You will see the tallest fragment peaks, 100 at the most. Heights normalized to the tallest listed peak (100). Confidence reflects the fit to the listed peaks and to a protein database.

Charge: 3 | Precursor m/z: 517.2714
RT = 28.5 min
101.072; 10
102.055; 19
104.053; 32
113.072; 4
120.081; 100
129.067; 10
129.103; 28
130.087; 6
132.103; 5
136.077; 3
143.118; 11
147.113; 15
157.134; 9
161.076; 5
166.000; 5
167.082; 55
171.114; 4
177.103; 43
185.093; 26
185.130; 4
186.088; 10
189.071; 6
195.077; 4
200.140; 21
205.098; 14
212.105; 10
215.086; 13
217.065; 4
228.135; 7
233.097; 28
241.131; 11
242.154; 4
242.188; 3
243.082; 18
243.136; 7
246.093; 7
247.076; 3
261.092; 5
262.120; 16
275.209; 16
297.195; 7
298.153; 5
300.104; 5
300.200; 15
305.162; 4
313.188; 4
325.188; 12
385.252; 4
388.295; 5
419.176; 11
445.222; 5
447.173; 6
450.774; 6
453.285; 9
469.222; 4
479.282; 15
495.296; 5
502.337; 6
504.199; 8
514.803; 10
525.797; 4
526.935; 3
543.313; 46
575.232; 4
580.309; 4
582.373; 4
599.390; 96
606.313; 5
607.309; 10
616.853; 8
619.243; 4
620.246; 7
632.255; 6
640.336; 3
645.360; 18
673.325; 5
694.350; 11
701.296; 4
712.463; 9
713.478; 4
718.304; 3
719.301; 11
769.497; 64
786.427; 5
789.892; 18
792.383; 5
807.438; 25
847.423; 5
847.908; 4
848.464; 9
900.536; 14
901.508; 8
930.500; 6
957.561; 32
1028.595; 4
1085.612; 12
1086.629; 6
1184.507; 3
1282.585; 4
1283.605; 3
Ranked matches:
1. EMGFGAGMGLPNIKK | 99%
Elemental formula: C68H112N18O19S2 | Theoretical neutral mass: 1548.7793 Da | Error: +8.5 ppm | Share of listed intensity explained: 68% | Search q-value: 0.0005 | Order not fixed by the main ion series: E1-M2, G9-L10
Peak assignments:
101.072 → internal GA-28
102.055 → a1
104.053 → immonium M
120.081 → immonium F
129.067 → internal GA
129.103 → y1-18
130.087 → y1-17
143.118 → internal GL-28
147.113 → y1
161.076 → internal MG-28
171.114 → internal GL
177.103 → internal GF-28
186.088 → internal GAG
189.071 → internal MG
200.140 → internal NI-28
205.098 → internal GF
212.105 → internal PN
228.135 → internal NI
233.097 → a2
242.188 → internal IK
243.082 → b2-18
246.093 → internal GMG
261.092 → b2
262.120 → internal GFG
275.209 → y2
300.104 → b3-18
300.200 → y5(2+)
325.188 → internal LPN
385.252 → y7(2+)
388.295 → y3
447.173 → b4-18
450.774 → y8(2+)
453.285 → internal PNIK
479.282 → y9(2+)
502.337 → y4
504.199 → b5-18
514.803 → y10(2+)
543.313 → y11(2+)
575.232 → b6-18
599.390 → y5
616.853 → y12(2+)
632.255 → b7-18
645.360 → y13(2+)
769.497 → y7
900.536 → y8
957.561 → y9
1028.595 → y10
1085.612 → y11

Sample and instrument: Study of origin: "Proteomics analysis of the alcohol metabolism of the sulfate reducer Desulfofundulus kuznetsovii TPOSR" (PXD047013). Species of origin: Desulfofundulus sp. TPOSR. The sample: strain: TPOSR (DSM 110707); genome: GCF_011393055.1; material: cells; treatment: methanol (20 mM) as electron donor; time: mid-exponential phase. The protease here was trypsin. Precursors were fragmented using HCD; instrument: Orbitrap Exploris 480.